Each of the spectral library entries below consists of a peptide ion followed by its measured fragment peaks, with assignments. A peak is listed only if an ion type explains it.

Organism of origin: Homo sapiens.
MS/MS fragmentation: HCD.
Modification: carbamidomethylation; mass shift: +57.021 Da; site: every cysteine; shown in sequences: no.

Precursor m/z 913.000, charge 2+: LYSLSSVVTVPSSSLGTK
  [776.413, 999] [y8]
  [1075.598, 521] [y11]
  [976.531, 424] [y10]
  [136.075, 206] [imm(Y)]
  [346.175, 199] [b3-H2O]
  [875.484, 191] [y9]
  [364.186, 179] [b3]
  [1348.732, 167] [y14]
  [249.159, 145] [a2]
  [1261.704, 130] [y13]
  [277.154, 121] [b2]
  [1174.671, 116] [y12]
  [758.407, 70] [y8-H2O]
  [201.123, 69] [internal-SL]
  [732.394, 65] [b7-H2O]
  [546.291, 61] [b5-H2O]
  [173.128, 60] [internal-SL-CO]
  [305.181, 53] [y3]
  [459.260, 48] [b4-H2O]
  [129.102, 44] [y1-H2O]
  [288.156, 42] [y3-NH3]
  [505.299, 42] [y5]
  [592.329, 39] [y6]
  [679.363, 38] [y7]
  [147.112, 38] [y1]
  [251.102, 36] [internal-YS]
  [418.269, 36] [y4]
  [1548.855, 32] [y16]
  [633.326, 31] [b6-H2O]
Estimated probability: 0.99

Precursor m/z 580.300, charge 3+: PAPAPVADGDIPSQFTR
  [735.381, 999] [y6]
  [891.423, 325] [b10]
  [368.194, 259] [y6²⁺]
  [638.328, 189] [y5]
  [555.244, 143] [internal-PVADGD]
  [337.189, 124] [b4]
  [533.310, 115] [b6]
  [551.291, 93] [y4]
  [604.350, 76] [b7]
  [288.083, 68] [internal-DGD]
  [359.121, 67] [internal-ADGD]
  [365.220, 65] [internal-PAPV]
  [169.098, 63] [b2]
  [175.120, 59] [y1]
  [717.370, 48] [y6-H2O]
  [266.151, 45] [b3]
  [848.466, 44] [y7]
  [436.261, 40] [internal-PAPVA]
  [719.370, 40] [b8]
  [434.242, 39] [b5]
  [718.358, 38] [y6-NH3]
  [423.239, 37] [y3]
  [383.194, 37] [internal-PVAD]
  [141.103, 34] [a2]
  [197.130, 33] [internal-PV]
  [120.081, 30] [imm(F)]
  [1004.511, 28] [b11]
  [185.093, 27] [internal-PS]
  [873.416, 27] [b10-H2O]
  [268.167, 26] [internal-APV]
  [157.098, 25] [internal-PS-CO]
  [313.152, 23] [internal-PSQ]
  [169.134, 23] [internal-PV-CO]
  [1020.515, 23] [y9]
  [244.094, 21] [internal-ADG]
  [187.072, 20] [internal-AD]
  [276.168, 19] [y2]
  [309.193, 19] [a4]
  [216.099, 17] [internal-SQ]
  [295.141, 17] [internal-PSQ-H2O]
Estimated probability: 0.99

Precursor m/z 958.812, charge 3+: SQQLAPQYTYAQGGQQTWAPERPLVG
  [767.441, 999] [y7]
  [838.478, 507] [y8]
  [344.157, 304] [b3]
  [528.278, 271] [b5]
  [1024.559, 263] [y9]
  [457.241, 182] [b4]
  [1125.606, 181] [y10]
  [216.098, 147] [b2]
  [226.119, 122] [internal-PQ]
  [101.072, 117] [imm(Q)]
  [510.267, 93] [b5-H2O]
  [242.150, 87] [internal-QL]
  [1495.767, 85] [y14]
  [389.182, 84] [internal-PQY]
  [511.250, 78] [b5-NH3]
  [159.092, 78] [imm(W)]
  [1253.672, 74] [y11]
  [724.329, 74] [internal-PQYTYA]
  [313.187, 69] [internal-QLA]
  [541.346, 67] [y5]
  [490.229, 60] [internal-PQYT]
  [415.194, 58] [internal-GQQT]
  [385.246, 53] [y4]
  [136.076, 52] [imm(Y)]
  [1174.077, 51] [y21²⁺]
  [1165.567, 51] [y21-NH3²⁺]
  [384.226, 51] [y7²⁺]
  [692.409, 50] [internal-PERPLV]
  [500.283, 49] [a5]
  [211.145, 48] [internal-PL]
  [653.295, 48] [internal-PQYTY]
  [383.206, 47] [internal-PER]
  [916.453, 46] [b8]
  [429.246, 40] [a4]
  [257.124, 37] [internal-QQ]
  [326.146, 36] [b3-H2O]
  [214.155, 36] [internal-QL-CO]
  [439.230, 36] [b4-H2O]
  [327.131, 35] [b3-NH3]
Estimated probability: 0.99